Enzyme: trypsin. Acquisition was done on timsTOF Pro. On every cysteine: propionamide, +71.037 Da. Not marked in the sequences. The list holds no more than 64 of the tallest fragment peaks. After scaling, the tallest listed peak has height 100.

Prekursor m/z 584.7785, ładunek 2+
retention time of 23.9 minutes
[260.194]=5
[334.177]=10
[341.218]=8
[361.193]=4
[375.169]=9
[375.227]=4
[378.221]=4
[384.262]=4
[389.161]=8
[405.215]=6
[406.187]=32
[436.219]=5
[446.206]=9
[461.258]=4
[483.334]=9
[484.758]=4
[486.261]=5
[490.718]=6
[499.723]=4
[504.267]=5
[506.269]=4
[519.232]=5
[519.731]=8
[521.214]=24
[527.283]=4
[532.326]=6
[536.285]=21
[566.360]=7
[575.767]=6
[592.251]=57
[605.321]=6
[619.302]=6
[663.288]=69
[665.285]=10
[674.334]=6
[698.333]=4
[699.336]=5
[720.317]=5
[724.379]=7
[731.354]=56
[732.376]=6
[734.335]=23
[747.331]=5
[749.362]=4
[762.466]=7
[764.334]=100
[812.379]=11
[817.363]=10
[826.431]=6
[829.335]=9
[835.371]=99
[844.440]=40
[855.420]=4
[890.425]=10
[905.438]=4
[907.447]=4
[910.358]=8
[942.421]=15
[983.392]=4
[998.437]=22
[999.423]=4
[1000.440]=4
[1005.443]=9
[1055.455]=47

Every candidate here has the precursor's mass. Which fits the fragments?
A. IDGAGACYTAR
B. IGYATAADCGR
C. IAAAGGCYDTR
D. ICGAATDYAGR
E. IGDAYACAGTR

Option B. Ion types: b and y; matched: 2 for A, 12 for B, 1 for C, 1 for D and 4 for E.

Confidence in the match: high
Peak identities:
334.177,b3
389.161,y3-17
405.215,b4
406.187,y3
490.718,y9-18^2
499.723,y9^2
506.269,b5
519.232,y10-18^2
521.214,y4
575.767,precursor-18^2
592.251,y5
663.288,y6
764.334,y7
817.363,y8-18
835.371,y8
998.437,y9
1055.455,y10